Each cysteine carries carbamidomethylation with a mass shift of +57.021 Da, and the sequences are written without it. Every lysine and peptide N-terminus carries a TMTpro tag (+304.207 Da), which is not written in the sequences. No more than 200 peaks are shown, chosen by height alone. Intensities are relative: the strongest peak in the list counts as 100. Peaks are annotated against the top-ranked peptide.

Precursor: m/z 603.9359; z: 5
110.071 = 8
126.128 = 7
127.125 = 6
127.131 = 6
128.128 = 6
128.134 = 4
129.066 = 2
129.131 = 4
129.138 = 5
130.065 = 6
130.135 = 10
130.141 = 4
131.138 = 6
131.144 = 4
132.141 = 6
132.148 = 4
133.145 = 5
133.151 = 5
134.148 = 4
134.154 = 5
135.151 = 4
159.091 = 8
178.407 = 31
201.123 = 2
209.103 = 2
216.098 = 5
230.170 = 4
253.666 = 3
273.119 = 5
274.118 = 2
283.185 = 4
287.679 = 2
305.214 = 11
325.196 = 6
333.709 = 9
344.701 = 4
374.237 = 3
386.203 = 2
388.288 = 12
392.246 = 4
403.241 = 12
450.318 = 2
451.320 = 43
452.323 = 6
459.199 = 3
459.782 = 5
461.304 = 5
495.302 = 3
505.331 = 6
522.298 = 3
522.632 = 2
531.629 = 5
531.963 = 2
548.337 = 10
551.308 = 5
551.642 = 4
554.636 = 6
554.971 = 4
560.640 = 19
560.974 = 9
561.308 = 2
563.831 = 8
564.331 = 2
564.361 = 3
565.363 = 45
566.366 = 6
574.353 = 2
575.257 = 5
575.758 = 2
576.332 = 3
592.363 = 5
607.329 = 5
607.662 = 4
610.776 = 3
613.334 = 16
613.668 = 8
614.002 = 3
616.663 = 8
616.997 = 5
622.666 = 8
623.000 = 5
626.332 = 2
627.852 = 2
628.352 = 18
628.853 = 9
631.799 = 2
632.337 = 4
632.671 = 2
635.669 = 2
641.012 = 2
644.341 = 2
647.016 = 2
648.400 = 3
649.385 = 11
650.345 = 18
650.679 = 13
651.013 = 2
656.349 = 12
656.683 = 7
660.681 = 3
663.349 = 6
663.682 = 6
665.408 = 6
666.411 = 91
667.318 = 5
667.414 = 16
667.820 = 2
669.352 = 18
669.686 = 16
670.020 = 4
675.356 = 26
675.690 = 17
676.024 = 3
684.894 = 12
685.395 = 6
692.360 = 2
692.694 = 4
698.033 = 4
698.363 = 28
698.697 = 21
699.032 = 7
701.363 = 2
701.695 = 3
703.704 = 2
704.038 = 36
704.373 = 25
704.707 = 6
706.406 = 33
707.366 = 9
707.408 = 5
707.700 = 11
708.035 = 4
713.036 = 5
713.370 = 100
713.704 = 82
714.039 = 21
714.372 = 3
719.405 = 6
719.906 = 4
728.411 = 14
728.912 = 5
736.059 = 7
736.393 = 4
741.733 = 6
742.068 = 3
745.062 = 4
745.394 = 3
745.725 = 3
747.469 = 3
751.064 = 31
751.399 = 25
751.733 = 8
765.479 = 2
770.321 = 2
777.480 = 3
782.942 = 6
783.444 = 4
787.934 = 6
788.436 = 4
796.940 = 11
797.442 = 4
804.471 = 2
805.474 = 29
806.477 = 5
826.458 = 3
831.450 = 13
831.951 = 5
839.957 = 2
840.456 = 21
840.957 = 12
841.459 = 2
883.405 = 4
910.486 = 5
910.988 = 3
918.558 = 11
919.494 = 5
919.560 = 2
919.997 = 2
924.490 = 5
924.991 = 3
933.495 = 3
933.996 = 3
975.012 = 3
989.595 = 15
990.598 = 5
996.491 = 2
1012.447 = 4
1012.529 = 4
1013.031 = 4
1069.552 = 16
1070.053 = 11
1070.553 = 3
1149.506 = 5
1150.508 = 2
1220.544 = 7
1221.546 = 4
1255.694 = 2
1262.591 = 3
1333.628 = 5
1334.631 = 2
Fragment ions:
451.32	y1 +K
565.36	y2 +N
283.19	y2^2
666.41	y3 +T
333.71	y3^2
765.48	y4 +V
392.25	b1 +S
505.33	b2 +L
592.36	b3 +S
706.41	b4 +N
805.47	b5 +V
918.56	b6 +I
989.60	b7 +A
563.83	b8^2 +H
1255.69	b9 +E
628.35	b9^2
684.89	b10^2 +I
728.41	b11^2 +S
796.94	b12^2 +H
531.63	b12^3
840.46	b13^2 +S
560.64	b13^3
933.50	b14^2 +W
622.67	b14^3
656.35	b15^3 +T
1012.53	b16^2 +G
675.36	b16^3
1069.55	b17^2 +N
713.37	b17^3
751.06	b18^3 +L
548.34	y2-NH3
648.40	y3-H2O
649.39	y3-NH3
325.20	y3-NH3^2
747.47	y4-H2O
374.24	y4-H2O^2
574.35	b3-H2O
719.41	b11-H2O^2
787.93	b12-H2O^2
831.45	b13-H2O^2
924.49	b14-H2O^2
975.01	b15-H2O^2
777.48	a5
201.12	internal LS
209.10	internal AH
216.10	internal TN
273.12	internal TGN
274.12	internal SW
386.20	internal TGNL
459.20	internal WTGN
110.07	imm H
159.09	imm W
305.21	whole tag
126.13	tag reporter
127.13	tag reporter
127.13	tag reporter
128.13	tag reporter
128.13	tag reporter
129.13	tag reporter
129.14	tag reporter
130.14	tag reporter
130.14	tag reporter
131.14	tag reporter
131.14	tag reporter
132.14	tag reporter
132.15	tag reporter
133.15	tag reporter
133.15	tag reporter
134.15	tag reporter
134.15	tag reporter
135.15	tag reporter
452.32	y1+i
531.96	b12^3+i
560.97	b13^3+i
561.31	b13^3+2i
564.33	b8^2+i
566.37	y2+i
623.00	b14^3+i
628.85	b9^2+i
656.68	b15^3+i
667.41	y3+i
675.69	b16^3+i
676.02	b16^3+2i
685.40	b10^2+i
707.41	b4+i
713.70	b17^3+i
714.04	b17^3+2i
714.37	b17^3+3i
719.91	b11-H2O^2+i
728.91	b11^2+i
751.40	b18^3+i
751.73	b18^3+2i
788.44	b12-H2O^2+i
797.44	b12^2+i
806.48	b5+i
831.95	b13-H2O^2+i
840.96	b13^2+i
841.46	b13^2+2i
919.56	b6+i
924.99	b14-H2O^2+i
934.00	b14^2+i
990.60	b7+i
1013.03	b16^2+i
1070.05	b17^2+i
1070.55	b17^2+2i
Leading candidate: SLSNVIAHEISHSWTGNLVTNK
Reliability: high
Not ruled out: nothing close
Molecular formula: C121[13C]14H217N33[15N]4O40 | Error: -0.1 ppm | Explained intensity: 66% | Cleavages seen: 21 of 21 | Organism: Homo sapiens | Precursor neutral mass: 3014.643 Da | Residues whose order the peaks leave open: none

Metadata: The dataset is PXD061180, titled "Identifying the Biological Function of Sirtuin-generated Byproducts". Taxonomy: Homo sapiens. Experimental condition: strain: HCT116; material: cell lysate; extract: soluble fraction after 48-58 °C heat gradient; multiplexed treatments: water control, O-acetyl-ADP-ribose, ADP-ribose, nicotinamide, NAD, AMP (1 mM each). Proteolysis: trypsin. Instrument: Orbitrap Fusion Lumos (fragmentation by HCD).